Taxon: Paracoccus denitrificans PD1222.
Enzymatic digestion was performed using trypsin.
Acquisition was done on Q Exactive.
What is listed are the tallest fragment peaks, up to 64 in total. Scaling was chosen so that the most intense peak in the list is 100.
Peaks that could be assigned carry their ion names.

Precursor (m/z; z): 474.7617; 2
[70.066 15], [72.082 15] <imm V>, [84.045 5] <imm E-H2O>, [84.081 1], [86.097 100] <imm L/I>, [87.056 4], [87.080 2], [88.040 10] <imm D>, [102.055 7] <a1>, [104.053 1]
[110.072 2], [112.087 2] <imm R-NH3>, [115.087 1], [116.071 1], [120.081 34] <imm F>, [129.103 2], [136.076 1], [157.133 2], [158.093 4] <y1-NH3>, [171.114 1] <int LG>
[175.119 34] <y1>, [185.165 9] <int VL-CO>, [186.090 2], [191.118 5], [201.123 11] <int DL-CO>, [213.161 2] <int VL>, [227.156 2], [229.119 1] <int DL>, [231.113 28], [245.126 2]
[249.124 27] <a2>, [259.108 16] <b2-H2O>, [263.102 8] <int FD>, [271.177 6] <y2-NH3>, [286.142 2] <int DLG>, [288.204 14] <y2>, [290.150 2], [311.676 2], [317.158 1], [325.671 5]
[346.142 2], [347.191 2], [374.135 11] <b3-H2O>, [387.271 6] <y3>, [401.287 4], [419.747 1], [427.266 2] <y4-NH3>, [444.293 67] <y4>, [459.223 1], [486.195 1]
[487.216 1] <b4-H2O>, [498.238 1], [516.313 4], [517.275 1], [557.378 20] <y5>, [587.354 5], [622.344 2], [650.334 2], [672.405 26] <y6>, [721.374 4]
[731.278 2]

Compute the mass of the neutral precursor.
947.509 Da, where the mass equals 2 times (m/z − 1.00728).

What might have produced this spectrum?
1. EFDLGVLR (0.99)

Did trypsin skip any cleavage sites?
The peptide contains none.